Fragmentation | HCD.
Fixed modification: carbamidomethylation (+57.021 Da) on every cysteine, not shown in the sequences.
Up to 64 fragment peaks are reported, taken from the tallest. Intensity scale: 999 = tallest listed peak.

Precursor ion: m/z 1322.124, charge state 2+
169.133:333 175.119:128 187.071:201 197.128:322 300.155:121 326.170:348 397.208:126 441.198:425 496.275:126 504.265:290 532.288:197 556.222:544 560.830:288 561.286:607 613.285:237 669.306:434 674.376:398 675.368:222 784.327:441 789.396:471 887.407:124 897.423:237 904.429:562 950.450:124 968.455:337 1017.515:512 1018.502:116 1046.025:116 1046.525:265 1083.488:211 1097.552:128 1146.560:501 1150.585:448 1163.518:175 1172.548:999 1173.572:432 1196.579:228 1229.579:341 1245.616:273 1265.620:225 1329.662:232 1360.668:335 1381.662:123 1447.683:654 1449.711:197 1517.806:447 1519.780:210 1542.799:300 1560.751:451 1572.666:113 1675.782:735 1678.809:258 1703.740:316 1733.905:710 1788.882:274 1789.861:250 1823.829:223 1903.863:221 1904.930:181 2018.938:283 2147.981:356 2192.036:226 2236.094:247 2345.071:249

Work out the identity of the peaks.
504.265 [y4], 561.286 [y5 +G], 674.376 [y6 +L], 789.396 [y7 +D], 904.429 [y8 +D], 1017.515 [y9 +L], 1146.560 [y10 +E], 1245.616 [y11 +V], 1360.668 [y12 +D], 1447.683 [y13 +S], 1560.751 [y14 +L], 1675.782 [y15 +D], 1788.882 [y16 +I], 2018.938 [y18 +DD], 2147.981 [y19 +E], 1172.548 [y21^2 +PV], 187.071 [b2 +GE], 300.155 [b3 +L], 397.208 [b4 +P], 496.275 [b5 +V], 968.455 [b9], 1083.488 [b10 +D], 1196.579 [b11 +L], 887.407 [y8-17], 950.450 [b9-18], 169.133 [internal PV-28], 197.128 [internal PV], 326.170 [internal PVE], 441.198 [internal PVED], 556.222 [internal PVEDD], 669.306 [internal PVEDDI]

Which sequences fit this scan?
GELPVEDDIDLSDVELDDLGKDEL
Probability correct: 0.99

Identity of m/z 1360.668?
m/z 1360.668 represents y12, namely the last 12 residues (DVELDDLGKDEL), charge 1+.

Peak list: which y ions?
y4, y5, y6, y7, y8, y9, y10, y11, y12, y13, y14, y15, y16, y18, y19 and y21.

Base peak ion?
The peak at m/z 1172.548 comes from y21^2, that is, the last 21 residues (PVEDDIDLSDVELDDLGKDEL), charge 2+.